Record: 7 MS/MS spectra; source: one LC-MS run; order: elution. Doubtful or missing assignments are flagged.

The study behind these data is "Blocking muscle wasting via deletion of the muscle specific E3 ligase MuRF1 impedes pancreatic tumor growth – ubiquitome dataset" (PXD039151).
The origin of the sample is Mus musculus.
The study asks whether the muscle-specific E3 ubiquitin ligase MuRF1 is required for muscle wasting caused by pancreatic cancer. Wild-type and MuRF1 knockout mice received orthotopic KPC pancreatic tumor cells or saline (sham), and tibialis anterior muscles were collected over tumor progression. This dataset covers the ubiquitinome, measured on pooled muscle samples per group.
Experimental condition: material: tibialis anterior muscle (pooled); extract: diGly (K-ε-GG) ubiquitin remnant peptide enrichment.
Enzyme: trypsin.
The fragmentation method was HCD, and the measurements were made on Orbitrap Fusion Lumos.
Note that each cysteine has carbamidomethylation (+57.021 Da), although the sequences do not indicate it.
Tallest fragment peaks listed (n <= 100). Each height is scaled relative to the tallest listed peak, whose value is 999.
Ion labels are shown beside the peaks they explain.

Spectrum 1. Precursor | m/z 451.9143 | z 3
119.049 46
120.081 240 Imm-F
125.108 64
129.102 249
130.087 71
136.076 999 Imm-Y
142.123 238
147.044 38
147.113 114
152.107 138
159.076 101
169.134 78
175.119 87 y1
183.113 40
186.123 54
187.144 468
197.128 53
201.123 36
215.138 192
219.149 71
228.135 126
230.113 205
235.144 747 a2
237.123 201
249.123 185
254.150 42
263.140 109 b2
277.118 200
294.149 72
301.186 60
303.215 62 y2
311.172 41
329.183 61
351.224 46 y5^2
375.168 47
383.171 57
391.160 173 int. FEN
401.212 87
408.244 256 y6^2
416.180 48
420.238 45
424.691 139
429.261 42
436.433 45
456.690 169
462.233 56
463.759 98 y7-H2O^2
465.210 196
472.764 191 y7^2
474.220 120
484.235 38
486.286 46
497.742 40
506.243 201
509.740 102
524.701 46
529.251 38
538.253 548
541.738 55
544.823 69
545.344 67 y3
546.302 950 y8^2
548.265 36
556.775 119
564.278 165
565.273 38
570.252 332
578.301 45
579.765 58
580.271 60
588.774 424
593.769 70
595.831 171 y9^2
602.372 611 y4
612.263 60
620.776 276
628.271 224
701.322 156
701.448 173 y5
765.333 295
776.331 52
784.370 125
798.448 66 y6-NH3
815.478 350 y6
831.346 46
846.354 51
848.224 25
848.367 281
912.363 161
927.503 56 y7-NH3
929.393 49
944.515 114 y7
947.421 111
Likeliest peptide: YVFENVGK[GG]KR
How sure: high
Other possibilities: YVFENVGKK[GG]R, very low
Calculated mass: 1352.7201 Da
Precursor error: +0.7 ppm
Cleavages seen: 9 of 9
Protein: Myosin-binding protein C, fast-type (Mybpc2, Q5XKE0)
Organism: Mus musculus
Further peaks fit a co-eluting peptide: LTGAVM[Oxidation]HYGNM[Oxidation]K, charge 3, m/z 451.88; its peaks: y1 147.113, b2 215.138, y2 294.149, y4 465.210, y5 628.271, y6 765.333, y7 912.363

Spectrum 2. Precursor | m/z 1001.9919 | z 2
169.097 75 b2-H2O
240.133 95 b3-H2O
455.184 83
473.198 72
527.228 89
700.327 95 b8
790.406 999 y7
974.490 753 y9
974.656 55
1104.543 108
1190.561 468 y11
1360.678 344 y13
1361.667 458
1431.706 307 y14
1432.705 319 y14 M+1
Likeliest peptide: VSAENAAGLSEPSPPSAYQK
How sure: high
Other possibilities: n/a
Calculated mass: 2001.9643 Da
Precursor error: +2.4 ppm
Cleavages seen: 6 of 19
Protein: Titin (Ttn, A2ASS6)
Organism: Mus musculus

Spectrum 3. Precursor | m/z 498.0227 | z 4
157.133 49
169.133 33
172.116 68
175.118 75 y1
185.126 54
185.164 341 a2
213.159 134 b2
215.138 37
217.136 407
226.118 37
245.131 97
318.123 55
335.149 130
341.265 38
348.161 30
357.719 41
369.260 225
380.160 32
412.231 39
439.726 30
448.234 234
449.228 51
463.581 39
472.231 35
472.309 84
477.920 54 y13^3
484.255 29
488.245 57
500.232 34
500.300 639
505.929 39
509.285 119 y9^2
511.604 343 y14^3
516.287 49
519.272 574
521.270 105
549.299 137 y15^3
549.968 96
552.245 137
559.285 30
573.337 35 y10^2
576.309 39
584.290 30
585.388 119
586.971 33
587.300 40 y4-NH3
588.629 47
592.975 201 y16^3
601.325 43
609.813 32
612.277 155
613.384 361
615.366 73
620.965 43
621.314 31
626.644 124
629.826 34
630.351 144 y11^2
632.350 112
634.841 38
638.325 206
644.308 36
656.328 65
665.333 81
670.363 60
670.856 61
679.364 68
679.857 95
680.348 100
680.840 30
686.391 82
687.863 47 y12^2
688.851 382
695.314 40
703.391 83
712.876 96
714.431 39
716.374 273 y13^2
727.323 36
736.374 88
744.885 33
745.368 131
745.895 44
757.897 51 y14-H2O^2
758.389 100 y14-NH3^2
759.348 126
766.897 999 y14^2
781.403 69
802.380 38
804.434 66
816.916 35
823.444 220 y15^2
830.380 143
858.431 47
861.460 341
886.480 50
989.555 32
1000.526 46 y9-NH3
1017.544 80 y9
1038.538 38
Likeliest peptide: VIMITGDNKGTAIAICRR
How sure: very high
Other possibilities: n/a
Calculated mass: 1988.0659 Da
Precursor error: -2.1 ppm
Cleavages seen: 9 of 17
Protein: Sarcoplasmic/endoplasmic reticulum calcium ATPase 1 (Atp2a1, Q8R429)
Organism: Mus musculus
Further peaks fit a co-eluting peptide: INMAHLCIAGSHAVNGVAR, charge 4, m/z 498.51; its peaks: y5 516.287, b6 680.348, y7 686.391, y11 1038.538

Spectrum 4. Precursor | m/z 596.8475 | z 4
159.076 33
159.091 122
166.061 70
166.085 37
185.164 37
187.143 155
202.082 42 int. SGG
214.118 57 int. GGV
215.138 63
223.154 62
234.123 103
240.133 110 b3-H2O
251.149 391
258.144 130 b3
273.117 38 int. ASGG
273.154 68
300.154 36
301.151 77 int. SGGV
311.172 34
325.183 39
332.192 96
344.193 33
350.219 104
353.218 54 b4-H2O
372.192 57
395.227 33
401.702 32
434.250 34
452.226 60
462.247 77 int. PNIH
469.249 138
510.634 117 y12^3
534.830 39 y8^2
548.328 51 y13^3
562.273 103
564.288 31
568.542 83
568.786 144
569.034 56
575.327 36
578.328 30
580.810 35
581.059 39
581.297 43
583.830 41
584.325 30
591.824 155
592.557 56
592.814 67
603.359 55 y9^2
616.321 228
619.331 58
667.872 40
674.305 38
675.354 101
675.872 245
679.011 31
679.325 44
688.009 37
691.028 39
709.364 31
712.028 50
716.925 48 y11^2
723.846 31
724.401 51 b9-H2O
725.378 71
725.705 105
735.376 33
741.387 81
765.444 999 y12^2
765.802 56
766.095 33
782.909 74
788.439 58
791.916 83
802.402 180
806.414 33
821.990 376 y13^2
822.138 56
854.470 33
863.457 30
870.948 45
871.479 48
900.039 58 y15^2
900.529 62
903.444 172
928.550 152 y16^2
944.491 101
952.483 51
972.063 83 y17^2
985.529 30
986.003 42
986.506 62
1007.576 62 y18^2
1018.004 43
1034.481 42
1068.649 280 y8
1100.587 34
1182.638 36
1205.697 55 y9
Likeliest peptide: GVTIASGGVLPNIHPELLAKK[GG]R
How sure: low
Other possibilities: GVTIASGGVLPNIHPELLAK[GG]KR, low
Protein: Core histone macro-H2A.1 (Macroh2a1, Q9QZQ8)
Organism: Mus musculus
Further peaks fit a co-eluting peptide: LHVM[Oxidation]YIGRPVPAMTWFHGQK, charge 4, m/z 596.81; its peaks: b2 251.149, y3 332.192, b3 350.219, y4 469.249, y5 616.321, y6 802.402, y7 903.444, y8 1034.481, b10 1182.638

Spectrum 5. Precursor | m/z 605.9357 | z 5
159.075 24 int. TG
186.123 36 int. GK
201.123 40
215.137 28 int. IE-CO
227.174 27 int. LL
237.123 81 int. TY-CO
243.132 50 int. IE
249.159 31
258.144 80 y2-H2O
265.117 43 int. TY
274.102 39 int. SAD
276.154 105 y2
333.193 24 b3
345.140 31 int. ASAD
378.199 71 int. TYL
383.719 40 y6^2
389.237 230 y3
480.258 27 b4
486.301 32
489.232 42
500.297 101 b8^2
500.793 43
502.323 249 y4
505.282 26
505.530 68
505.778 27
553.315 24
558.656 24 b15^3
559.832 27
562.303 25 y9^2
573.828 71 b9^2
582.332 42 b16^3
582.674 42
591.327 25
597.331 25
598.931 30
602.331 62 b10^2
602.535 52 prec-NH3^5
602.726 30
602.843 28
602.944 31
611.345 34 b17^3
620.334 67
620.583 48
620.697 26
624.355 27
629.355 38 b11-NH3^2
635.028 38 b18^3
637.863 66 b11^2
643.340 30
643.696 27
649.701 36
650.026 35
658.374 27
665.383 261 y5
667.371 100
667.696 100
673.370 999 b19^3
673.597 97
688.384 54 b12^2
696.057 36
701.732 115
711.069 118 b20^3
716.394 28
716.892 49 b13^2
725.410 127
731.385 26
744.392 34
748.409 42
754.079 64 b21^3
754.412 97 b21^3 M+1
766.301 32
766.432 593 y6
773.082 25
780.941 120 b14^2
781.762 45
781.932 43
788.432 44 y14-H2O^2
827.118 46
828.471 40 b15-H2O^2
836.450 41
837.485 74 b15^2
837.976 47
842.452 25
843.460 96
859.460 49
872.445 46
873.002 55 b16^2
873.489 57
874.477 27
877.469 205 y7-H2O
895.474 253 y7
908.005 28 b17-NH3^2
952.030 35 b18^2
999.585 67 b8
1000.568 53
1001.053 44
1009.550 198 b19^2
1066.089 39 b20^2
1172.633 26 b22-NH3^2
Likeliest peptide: FGKFIRIHFGATGKLASADIETYLLEK
How sure: very high
Other possibilities: n/a
Calculated mass: 3024.6437 Da
Precursor error: -0.5 ppm
Cleavages seen: 20 of 26

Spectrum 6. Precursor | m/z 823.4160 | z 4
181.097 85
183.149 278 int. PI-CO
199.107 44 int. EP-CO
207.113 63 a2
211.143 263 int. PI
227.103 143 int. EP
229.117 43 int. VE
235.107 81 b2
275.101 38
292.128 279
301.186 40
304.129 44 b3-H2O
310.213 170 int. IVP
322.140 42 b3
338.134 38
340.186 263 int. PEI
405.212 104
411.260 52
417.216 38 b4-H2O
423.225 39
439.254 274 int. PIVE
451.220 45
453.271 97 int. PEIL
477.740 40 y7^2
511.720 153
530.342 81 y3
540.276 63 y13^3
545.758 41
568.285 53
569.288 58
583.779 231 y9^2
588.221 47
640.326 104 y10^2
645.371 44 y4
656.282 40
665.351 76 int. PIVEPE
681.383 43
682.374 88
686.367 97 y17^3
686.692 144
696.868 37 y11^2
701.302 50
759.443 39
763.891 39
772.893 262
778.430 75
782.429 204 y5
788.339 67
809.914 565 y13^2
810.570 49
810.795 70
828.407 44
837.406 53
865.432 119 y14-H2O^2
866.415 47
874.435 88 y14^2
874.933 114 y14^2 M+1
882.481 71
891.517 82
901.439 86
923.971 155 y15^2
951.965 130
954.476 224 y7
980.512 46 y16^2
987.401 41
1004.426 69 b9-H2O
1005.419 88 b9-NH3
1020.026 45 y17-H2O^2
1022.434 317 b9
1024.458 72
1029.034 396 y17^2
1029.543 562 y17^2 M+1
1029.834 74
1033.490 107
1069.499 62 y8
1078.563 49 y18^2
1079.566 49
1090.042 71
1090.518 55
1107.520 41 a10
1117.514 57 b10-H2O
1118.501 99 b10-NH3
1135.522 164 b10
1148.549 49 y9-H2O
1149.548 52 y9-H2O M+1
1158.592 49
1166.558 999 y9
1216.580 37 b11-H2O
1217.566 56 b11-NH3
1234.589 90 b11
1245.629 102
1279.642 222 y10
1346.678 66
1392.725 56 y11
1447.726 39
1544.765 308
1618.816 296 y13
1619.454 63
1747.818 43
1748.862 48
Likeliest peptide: YASICQQNGIVPIVEPEILPDGDHDLK[GG]R
How sure: very high
Other possibilities: n/a
Calculated mass: 3289.6401 Da
Precursor error: -1.6 ppm
Cleavages seen: 17 of 27
Further peaks fit a co-eluting peptide: YQLYTGAEPTTSEFTVLMHGPK, charge 3, m/z 824.07; its peaks: b2 292.128, y3 301.186, b3 405.212, y5 569.288, y6 682.374, y10 1158.592, y11 1245.629, y12 1346.678, y13 1447.726

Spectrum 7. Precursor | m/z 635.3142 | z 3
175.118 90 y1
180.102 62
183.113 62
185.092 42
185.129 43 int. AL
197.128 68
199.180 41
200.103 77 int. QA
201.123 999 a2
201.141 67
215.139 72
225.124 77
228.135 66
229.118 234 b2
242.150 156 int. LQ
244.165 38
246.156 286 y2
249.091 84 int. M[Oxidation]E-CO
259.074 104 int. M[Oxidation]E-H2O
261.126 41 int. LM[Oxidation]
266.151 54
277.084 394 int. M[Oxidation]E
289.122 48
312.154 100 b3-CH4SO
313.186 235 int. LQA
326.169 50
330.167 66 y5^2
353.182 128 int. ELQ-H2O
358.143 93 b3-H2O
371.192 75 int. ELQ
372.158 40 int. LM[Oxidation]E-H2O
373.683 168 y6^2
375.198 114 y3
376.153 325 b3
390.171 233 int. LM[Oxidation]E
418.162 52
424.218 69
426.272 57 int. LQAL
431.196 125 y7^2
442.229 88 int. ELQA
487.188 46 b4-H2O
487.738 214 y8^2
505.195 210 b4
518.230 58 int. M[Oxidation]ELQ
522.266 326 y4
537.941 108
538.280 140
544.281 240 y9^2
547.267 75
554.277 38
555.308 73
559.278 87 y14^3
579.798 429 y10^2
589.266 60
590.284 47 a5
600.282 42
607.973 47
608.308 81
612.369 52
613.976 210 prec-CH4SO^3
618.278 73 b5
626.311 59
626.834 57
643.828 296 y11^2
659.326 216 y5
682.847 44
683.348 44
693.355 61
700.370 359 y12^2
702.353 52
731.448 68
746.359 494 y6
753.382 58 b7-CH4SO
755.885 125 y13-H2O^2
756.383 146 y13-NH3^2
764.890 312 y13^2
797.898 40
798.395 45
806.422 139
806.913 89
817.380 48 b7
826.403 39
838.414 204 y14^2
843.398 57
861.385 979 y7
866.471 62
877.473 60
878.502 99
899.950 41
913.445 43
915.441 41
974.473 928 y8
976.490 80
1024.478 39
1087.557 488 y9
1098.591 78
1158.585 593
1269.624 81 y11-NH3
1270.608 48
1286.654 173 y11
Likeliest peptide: DLM[Oxidation]ELQALIDSHFEAR
How sure: very high
Other possibilities: n/a
Calculated mass: 1902.9146 Da
Precursor error: +3.3 ppm
Cleavages seen: 14 of 15
Protein: Troponin T, fast skeletal muscle (Tnnt3, Q9QZ47)
Organism: Mus musculus